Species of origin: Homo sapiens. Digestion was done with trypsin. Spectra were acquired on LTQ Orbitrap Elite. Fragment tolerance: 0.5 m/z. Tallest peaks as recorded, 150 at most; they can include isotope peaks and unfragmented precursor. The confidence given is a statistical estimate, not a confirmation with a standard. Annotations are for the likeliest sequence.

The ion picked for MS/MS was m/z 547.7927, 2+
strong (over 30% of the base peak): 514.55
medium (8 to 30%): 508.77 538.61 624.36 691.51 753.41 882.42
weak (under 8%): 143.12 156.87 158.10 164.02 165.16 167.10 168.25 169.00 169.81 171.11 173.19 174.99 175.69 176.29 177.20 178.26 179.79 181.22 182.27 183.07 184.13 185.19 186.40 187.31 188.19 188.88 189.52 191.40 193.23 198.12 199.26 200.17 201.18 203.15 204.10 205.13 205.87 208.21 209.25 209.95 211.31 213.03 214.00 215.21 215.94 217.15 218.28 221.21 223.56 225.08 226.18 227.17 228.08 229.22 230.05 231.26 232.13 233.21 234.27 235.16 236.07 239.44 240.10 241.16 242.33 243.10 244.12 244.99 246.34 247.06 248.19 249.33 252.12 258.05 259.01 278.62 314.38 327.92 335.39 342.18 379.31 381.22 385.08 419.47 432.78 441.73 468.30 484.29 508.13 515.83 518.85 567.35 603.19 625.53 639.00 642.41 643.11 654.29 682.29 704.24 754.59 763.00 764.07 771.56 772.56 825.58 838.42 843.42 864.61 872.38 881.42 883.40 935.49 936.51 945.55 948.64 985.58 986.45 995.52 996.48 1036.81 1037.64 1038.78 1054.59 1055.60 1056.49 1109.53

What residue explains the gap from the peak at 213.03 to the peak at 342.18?
The separation is 129.15, consistent with glutamate (E) at residue mass 129.04.

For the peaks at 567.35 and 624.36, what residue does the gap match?
Delta = 57.01; match: glycine (G) (residue mass 57.02).

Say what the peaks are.
381.22 y3 +EAR[+6.0201], 567.35 y5 +SV, 624.36 y6 +G, 753.41 y7 +E, 882.42 y8 +E, 441.73 y8++, 213.03 b2 +VL, 342.18 b3 +E, 185.19 a2, 538.61 precursor-H2O++, 625.53 y6 M+1, 754.59 y7 M+1, 883.40 y8 M+1

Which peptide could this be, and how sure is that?
VLEEGSVEAR[+6.0201], probability 0.99

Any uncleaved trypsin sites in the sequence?
Missed sites: 0.

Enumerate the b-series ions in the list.
b2 and b3.

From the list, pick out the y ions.
y3, y5, y6, y7 and y8.

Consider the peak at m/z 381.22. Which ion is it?
mz=381.22; ion=y3; description=the last 3 residues (EAR), charge 1+